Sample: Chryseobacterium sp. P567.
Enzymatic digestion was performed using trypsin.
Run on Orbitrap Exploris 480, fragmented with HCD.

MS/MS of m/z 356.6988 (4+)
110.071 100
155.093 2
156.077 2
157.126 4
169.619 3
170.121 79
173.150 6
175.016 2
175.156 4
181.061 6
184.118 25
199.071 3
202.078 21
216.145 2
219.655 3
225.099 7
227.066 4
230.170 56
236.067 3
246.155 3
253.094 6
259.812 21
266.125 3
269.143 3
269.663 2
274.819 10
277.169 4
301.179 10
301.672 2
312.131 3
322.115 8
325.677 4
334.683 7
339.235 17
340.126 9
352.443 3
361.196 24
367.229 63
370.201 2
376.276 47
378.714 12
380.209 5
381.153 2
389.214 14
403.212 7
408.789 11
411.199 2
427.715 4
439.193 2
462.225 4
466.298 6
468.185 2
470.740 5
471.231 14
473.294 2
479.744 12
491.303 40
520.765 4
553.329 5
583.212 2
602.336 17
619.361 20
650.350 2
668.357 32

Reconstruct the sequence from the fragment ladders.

With m/z 356.6988 and charge 4+, the precursor has a neutral mass of 1422.766 Da.

y ladder, read from the C-terminal end, beginning with water plus a proton (19.018):
y1 376.276: +357.258 = K(+229.16)
y2 491.303: +115.027 = D
y3 619.361: +128.058 = Q
Gap between the last y ion and the whole peptide (MH+): 804.41 = a gap of unknown composition

In the b series, reading runs from the N-terminus and begins at a proton (1.007):
b1 367.229: +366.222 = H with the terminal +229.16
b2 466.298: +99.069 = V
b3 553.329: +87.031 = S
b4 668.357: +115.028 = D

Between the cleavages of b 668.357 and y 619.361, by the precursor mass: 137.06 = H

It matches [+229.1629]-HVSDHQDK[+229.1629], which is 1422.762 Da by calculation.

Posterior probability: 0.99
Matched peaks: y1 at 376.28; y2 at 491.30; y2^2+ at 246.16; y3 at 619.36; y4^2+ at 378.71; y6^2+ at 479.74; b1 at 367.23; b1^2+ at 184.12; b2 at 466.30; b3 at 553.33; b3^2+ at 277.17; b4 at 668.36; b4^2+ at 334.68; b5^2+ at 403.21; b5^3+ at 269.14; y2-H2O at 473.29; y3-NH3 at 602.34; y3-H2O^2+ at 301.18; y3-NH3^2+ at 301.67; y4-NH3^2+ at 370.20; y5-NH3^2+ at 427.72; y6-H2O^2+ at 470.74; y6-NH3^2+ at 471.23; y7-NH3^2+ at 520.77; b4-H2O at 650.35; b4-H2O^2+ at 325.68; a1 at 339.24; precursor-NH3^4+ at 352.44; int DH-CO at 225.10; int DH at 253.09; int HQ at 266.13; int SDH-H2O at 322.12; int SDH at 340.13; int DHQ at 381.15; int VSDH at 439.19; int SDHQ at 468.19; imm. H at 110.07; cleaved tag at 230.17